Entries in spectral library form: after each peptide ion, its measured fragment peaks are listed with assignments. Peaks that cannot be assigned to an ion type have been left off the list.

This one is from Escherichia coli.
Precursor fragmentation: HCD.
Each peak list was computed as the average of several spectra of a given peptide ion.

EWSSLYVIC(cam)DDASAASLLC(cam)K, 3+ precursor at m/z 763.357
[159.092, 23] imm W;
[173.128, 13] int. SL-28;
[185.165, 16] int. VI-28;
[201.123, 18] int. SL;
[213.160, 9] int. VI;
[235.144, 14] int. YV-28;
[263.139, 19] int. YV;
[276.065, 33] int. C(cam)D;
[277.155, 10] int. LY;
[288.133, 17] a2;
[289.133, 12] y2-18;
[298.118, 37] b2-18;
[307.143, 100] y2;
[316.128, 13] b2;
[364.186, 8] int. SLY;
[385.150, 11] b3-18;
[391.091, 72] int. C(cam)DD;
[420.227, 51] y3;
[462.129, 20] int. C(cam)DDA;
[472.182, 15] b4-18;
[504.175, 22] int. IC(cam)DD;
[533.312, 24] y4;
[567.256, 31] y11-17(2+);
[585.266, 29] b5-18;
[603.275, 10] b5;
[620.344, 59] y5;
[691.380, 71] y6;
[748.330, 27] b6-18;
[766.338, 20] b6;
[847.397, 20] b7-18;
[849.450, 76] y8;
[865.409, 23] b7;
[920.487, 28] y9;
[1035.512, 23] y10;
[1150.539, 36] y11;
[1310.570, 30] y12
Est. probability: 99%

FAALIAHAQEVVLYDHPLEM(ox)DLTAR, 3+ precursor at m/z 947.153
[101.071, 8] imm Q;
[110.071, 98] imm H;
[120.081, 42] imm F;
[136.076, 35] imm Y;
[158.092, 7] y1-17;
[175.120, 42] y1;
[183.150, 11] int. PL-28;
[191.118, 20] a2;
[200.104, 13] int. AQ;
[211.145, 13] int. PL;
[219.113, 65] b2;
[225.098, 7] int. DH-28;
[235.119, 8] int. HP;
[253.093, 7] int. DH;
[256.166, 13] int. AAL;
[280.141, 12] int. AHA;
[290.151, 100] b3;
[322.188, 9] int. IAH;
[329.146, 13] int. AQE;
[357.177, 9] int. QEV;
[375.240, 18] a4;
[403.235, 24] b4;
[428.214, 11] int. AQEV;
[460.290, 31] y4;
[466.204, 14] int. HAQE;
[575.311, 9] y5;
[658.352, 8] y6-64;
[724.417, 8] b7;
[787.396, 12] y7-64;
[997.533, 79] y9-64;
[1052.564, 16] b10;
[1061.531, 23] y9;
[1134.597, 29] b11-17;
[1151.625, 14] b11;
[1198.599, 7] y10;
[1249.618, 12] y11-64;
[1412.680, 12] y12-64;
[1525.751, 14] y13-64
Est. probability: 99%

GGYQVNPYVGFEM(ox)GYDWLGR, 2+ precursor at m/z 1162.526
[136.076, 100] imm Y;
[175.119, 15] y1;
[228.135, 10] int. QV;
[232.141, 27] y2;
[233.127, 10] int. PY-28;
[261.125, 14] int. PY;
[278.114, 37] b3;
[292.130, 44] int. YQ;
[342.178, 11] int. QVN;
[345.226, 13] y3;
[375.171, 10] int. NPY;
[406.172, 43] b4;
[477.246, 19] a5;
[488.215, 13] b5-17;
[505.242, 30] b5;
[531.307, 56] y4;
[602.260, 20] b6-17;
[619.287, 13] b6;
[646.333, 11] y5;
[853.389, 10] y14(2+);
[853.888, 16] y14(2+) iso1;
[862.384, 9] b8-17;
[866.417, 15] y7;
[879.399, 9] b8;
[949.456, 9] y8-64;
[961.443, 9] b9-17;
[978.465, 13] b9;
[1013.455, 11] y8;
[1078.500, 8] y9-64;
[1142.494, 11] y9;
[1225.562, 10] y10-64;
[1282.590, 59] y11-64;
[1346.588, 68] y11;
[1381.653, 17] y12-64;
[1445.664, 19] y12;
[1544.729, 8] y13-64;
[1641.772, 63] y14-64;
[1642.777, 79] y14-64 iso1;
[1705.775, 54] y14;
[1706.773, 73] y14 iso1;
[1755.828, 25] y15-64;
[1756.814, 33] y15-64 iso1
Est. probability: 99%